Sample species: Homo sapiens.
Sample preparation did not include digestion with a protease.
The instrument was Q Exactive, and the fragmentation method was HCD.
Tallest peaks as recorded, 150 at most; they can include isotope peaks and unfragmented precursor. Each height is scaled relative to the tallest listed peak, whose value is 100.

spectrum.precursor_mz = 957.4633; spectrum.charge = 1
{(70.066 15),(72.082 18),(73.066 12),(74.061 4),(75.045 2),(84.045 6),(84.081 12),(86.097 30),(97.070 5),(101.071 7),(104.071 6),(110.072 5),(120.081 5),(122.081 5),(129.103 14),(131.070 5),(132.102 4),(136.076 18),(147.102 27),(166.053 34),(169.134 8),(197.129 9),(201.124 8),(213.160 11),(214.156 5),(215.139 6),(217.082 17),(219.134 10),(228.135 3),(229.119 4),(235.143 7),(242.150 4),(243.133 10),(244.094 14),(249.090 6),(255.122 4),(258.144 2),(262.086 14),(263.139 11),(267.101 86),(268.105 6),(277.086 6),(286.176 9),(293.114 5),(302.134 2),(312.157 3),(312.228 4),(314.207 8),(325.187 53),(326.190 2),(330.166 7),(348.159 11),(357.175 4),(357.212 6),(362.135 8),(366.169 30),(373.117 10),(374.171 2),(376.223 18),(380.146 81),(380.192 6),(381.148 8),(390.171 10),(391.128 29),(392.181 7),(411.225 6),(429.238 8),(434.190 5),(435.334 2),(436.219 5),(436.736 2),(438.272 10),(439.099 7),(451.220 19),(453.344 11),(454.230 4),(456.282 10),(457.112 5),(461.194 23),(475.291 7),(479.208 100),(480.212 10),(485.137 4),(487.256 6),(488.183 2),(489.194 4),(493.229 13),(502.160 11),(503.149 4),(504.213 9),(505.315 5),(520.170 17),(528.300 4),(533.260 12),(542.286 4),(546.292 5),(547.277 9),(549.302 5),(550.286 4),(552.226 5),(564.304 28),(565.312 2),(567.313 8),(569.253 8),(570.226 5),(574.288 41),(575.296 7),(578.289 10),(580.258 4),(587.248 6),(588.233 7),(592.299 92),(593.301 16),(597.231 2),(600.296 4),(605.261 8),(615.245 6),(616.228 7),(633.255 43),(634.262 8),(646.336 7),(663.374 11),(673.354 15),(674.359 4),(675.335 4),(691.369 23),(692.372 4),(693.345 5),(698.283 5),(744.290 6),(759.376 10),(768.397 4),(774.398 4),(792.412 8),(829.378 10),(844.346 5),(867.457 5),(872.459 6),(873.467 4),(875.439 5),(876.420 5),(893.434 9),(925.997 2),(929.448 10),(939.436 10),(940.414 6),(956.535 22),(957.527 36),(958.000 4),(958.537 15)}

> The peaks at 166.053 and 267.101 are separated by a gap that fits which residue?
A difference of 101.048 is observed; it matches threonine (T), residue mass 101.048.

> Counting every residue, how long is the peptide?
It has 8 residues.

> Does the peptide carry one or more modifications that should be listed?
Yep: oxidation on M8.

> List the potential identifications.
SEYVLVTM[Oxidation] (very high)

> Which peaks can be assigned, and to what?
166.053 (y1 +M[Oxidation]), 267.101 (y2 +T), 366.169 (y3 +V), 217.082 (b2 +SE), 380.146 (b3 +Y), 479.208 (b4 +V), 592.299 (b5 +L), 691.369 (b6 +V), 792.412 (b7 +T), 249.090 (y2-H2O), 348.159 (y3-H2O), 574.288 (b5-H2O), 673.354 (b6-H2O), 774.398 (b7-H2O), 451.220 (a4), 564.304 (a5), 663.374 (a6), 201.124 (internal VT), 213.160 (internal VL), 235.143 (internal YV-CO), 263.139 (internal YV), 293.114 (internal EY), 312.228 (internal VLV), 314.207 (internal LVT), 374.171 (internal EYV-H2O), 376.223 (internal YVL), 392.181 (internal EYV), 475.291 (internal YVLV), 72.082 (imm(V)), 74.061 (imm(T)), 84.045 (imm(E-H2O)), 86.097 (imm(L/I)), 136.076 (imm(Y)), 268.105 (y2 isotope), 381.148 (b3 isotope), 480.212 (b4 isotope), 565.312 (a5 isotope), 575.296 (b5-H2O isotope), 593.301 (b5 isotope), 674.359 (b6-H2O isotope), 692.372 (b6 isotope)